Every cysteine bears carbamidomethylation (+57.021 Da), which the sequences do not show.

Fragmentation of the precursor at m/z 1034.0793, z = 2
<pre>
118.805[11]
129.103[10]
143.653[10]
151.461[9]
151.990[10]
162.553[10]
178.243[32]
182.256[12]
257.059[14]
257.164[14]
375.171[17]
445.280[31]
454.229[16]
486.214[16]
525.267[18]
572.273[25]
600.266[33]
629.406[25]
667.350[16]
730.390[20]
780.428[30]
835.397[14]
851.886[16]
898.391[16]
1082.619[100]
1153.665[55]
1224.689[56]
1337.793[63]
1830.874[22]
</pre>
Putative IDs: {"LLEM[Oxidation]NLLAAPAVADAILANK": "fairly confident"}
PTMs: oxidation on M4
Calculated monoisotopic mass: 2066.1446 Da
Matched intensity: 59%
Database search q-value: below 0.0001
Source protein: Probable clathrin heavy chain 1 (chc-1, P34574)
Residues: 586-605
Measured neutral mass: 2066.144 Da
Peak annotations: 445.280 [y4], 629.406 [y6], 1082.619 [y11], 1153.665 [y12], 1224.689 [y13], 1337.793 [y14], 730.390 [b6], 129.103 [y1-18], 600.266 [b5-17], 375.171 [M[Oxidation]NL internal], 525.267 [PAVADA internal]

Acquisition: Biological source: Caenorhabditis elegans. The protease here was trypsin. Fragmentation was carried out by HCD, with Orbitrap Fusion Lumos as the instrument.